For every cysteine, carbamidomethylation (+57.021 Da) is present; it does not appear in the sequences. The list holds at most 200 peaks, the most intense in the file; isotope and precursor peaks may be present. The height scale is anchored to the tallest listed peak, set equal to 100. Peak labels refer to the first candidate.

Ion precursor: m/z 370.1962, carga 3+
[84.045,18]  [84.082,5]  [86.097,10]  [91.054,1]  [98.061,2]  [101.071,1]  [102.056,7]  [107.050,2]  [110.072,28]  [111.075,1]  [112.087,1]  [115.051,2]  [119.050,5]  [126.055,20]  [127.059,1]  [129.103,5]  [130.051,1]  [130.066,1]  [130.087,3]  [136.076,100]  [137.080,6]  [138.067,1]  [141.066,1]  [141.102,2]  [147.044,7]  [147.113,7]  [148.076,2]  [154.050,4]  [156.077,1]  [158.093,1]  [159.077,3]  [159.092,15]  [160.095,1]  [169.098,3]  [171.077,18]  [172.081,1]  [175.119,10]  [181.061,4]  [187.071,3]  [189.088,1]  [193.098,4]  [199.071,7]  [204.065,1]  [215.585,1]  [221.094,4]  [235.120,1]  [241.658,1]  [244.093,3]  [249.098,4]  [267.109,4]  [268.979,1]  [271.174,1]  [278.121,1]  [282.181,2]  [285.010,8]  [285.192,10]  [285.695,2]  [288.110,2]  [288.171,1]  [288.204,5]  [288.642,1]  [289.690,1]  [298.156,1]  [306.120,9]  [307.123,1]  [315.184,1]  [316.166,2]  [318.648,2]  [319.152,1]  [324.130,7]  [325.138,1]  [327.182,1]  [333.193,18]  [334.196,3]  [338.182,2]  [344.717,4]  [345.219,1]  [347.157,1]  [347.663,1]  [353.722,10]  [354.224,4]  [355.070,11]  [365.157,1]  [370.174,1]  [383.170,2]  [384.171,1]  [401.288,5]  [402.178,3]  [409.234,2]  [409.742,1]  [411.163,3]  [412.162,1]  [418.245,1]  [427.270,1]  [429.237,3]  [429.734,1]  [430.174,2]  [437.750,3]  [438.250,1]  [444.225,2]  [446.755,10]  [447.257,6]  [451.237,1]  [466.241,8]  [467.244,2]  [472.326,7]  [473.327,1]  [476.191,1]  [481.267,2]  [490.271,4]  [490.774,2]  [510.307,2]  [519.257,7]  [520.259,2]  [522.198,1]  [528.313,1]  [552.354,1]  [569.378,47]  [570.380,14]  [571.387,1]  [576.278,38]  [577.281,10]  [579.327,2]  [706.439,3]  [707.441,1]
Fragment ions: y1 +R at 175.12; y2 +L at 288.20; y3 +L at 401.29; y4 +A at 472.33; y5 +P at 569.38; y5++ at 285.19; y6 +H at 706.44; y6++ at 353.72; y7++ +E at 418.25; y8++ +G at 446.76; y9++ +S at 490.27; y9+++ at 327.18; y1-NH3 at 158.09; y2-NH3 at 271.17; y5-NH3 at 552.35; y7-H2O++ at 409.23; y8-H2O++ at 437.75; y9-H2O++ at 481.27; b2-H2O at 199.07; b5-H2O at 522.20; a1 at 102.06; a2 at 189.09; internal-PAL at 282.18; internal-GEH-H2O at 306.12; internal-GEH at 324.13; internal-SGEH at 411.16; Imm-E-H2O at 84.05; Imm-L/I at 86.10; Imm-H at 110.07; Imm-R-NH3 at 112.09; Imm-H M+1 at 111.08; y5++ M+1 at 285.70; internal-GEH-H2O M+1 at 307.12; y6++ M+1 at 354.22; internal-SGEH M+1 at 412.16; y8-H2O++ M+1 at 438.25; y8++ M+1 at 447.26; y4 M+1 at 473.33; y9++ M+1 at 490.77; y5 M+1 at 570.38; y5 M+2 at 571.39; y6 M+1 at 707.44
Candidate: ESGEHPALLR
Reliability: 0.99
Could also be: -
PTMs: none | Formula: C47H77N15O16 | Error: -0.5 ppm | Cleavages seen: 9 of 9 | Organism: Frankia alni | Observed mass: 1107.567 Da | Order not shown by the fragments: none
Probable second peptide in the scan: KVQATLGAYR/3 at m/z 369.55, with y2 at 338.18; b4 at 427.27; y4 at 466.24; b5 at 528.31; y5 at 579.33

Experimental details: The sample comes from Frankia alni ACN14a. Experimental condition: strain: ACN14a. The proteins were cleaved with trypsin. These spectra were measured on Q Exactive.